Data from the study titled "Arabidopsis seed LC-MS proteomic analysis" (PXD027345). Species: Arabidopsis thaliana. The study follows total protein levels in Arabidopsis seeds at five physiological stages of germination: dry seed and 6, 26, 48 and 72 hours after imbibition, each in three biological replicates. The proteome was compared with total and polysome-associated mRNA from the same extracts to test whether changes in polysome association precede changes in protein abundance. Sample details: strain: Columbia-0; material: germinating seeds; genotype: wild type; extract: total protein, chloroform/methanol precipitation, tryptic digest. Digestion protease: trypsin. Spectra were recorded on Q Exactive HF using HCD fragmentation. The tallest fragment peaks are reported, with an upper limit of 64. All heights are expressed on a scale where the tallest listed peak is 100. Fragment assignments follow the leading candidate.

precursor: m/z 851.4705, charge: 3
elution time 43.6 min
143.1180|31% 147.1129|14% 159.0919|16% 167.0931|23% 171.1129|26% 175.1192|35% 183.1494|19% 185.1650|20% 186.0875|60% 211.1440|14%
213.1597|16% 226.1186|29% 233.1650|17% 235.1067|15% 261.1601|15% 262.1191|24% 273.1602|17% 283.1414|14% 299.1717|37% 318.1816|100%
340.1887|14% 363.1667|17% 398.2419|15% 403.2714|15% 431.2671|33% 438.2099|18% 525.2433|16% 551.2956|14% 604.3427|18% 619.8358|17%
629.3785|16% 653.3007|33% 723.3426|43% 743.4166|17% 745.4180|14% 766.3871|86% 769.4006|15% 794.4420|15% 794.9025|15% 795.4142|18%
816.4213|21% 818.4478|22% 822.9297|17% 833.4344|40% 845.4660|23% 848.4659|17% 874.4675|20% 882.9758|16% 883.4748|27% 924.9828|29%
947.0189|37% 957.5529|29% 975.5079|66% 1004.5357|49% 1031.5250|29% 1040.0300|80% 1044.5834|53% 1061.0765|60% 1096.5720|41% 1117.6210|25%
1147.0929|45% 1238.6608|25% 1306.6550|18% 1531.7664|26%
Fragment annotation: b3 (318.1816); y10 (1044.5834); y1 (175.1192); b4 (431.2671); a2 (143.1180); b9 (1031.5250); y9 (957.5529); b2 (171.1129); b7 (845.4660); y7 (743.4166); y6 (629.3785); a4 (403.2714); GVIQ internal (398.2419)
Candidate peptides:
  GLFIIDK[Carboxymethyl]EGVIQHSTINNLGIGR 0.35
Precursor neutral mass: 2551.390 Da